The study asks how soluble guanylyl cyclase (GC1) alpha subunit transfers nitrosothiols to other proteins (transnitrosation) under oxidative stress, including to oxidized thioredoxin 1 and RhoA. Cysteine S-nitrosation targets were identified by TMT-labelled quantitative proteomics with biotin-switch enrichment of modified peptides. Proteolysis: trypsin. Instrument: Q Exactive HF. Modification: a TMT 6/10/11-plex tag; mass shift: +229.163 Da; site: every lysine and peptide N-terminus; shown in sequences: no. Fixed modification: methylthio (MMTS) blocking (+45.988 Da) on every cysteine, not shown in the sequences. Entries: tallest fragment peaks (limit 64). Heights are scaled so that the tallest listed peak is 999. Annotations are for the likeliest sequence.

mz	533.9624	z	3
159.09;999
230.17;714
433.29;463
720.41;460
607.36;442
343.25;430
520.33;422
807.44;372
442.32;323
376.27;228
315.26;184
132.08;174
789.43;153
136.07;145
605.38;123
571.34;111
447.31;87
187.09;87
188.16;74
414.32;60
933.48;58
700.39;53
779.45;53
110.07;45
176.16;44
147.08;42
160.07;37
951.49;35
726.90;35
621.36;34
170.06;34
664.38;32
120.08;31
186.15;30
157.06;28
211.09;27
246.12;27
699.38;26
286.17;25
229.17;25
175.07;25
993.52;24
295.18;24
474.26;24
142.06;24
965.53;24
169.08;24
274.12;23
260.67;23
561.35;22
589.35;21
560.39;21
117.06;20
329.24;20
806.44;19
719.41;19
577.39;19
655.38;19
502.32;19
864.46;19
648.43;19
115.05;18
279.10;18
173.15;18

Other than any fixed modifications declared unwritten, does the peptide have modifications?
None.

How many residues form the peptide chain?
It has 10 residues.

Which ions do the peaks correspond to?
136.07 immonium Y, 147.08 int(SS-CO), 157.06 int(SS-H2O), 159.09 immonium W, 175.07 int(SS), 230.17 tag ion, 246.12 int(SW-CO), 260.67 y3++, 274.12 int(SW), 279.10 int(YD), 295.18 y4-H2O++, 315.26 a1, 343.25 b1, 376.27 y1, 414.32 a2, 433.29 y2, 442.32 b2, 502.32 y3-H2O, 520.33 y3, 577.39 a3, 589.35 y4-H2O, 605.38 b3, 607.36 y4, 720.41 b4, 779.45 a5, 789.43 b5-H2O, 807.44 b5, 965.53 a6, 993.52 b6

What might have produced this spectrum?
LVYDSWSSGK (firm, 99%)

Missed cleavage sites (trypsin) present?
No site was missed.

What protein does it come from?
Ketimine reductase mu-crystallin (Crym, O54983, Mus musculus), residues 304 to 313 (not unique: other genes encoding it, 1).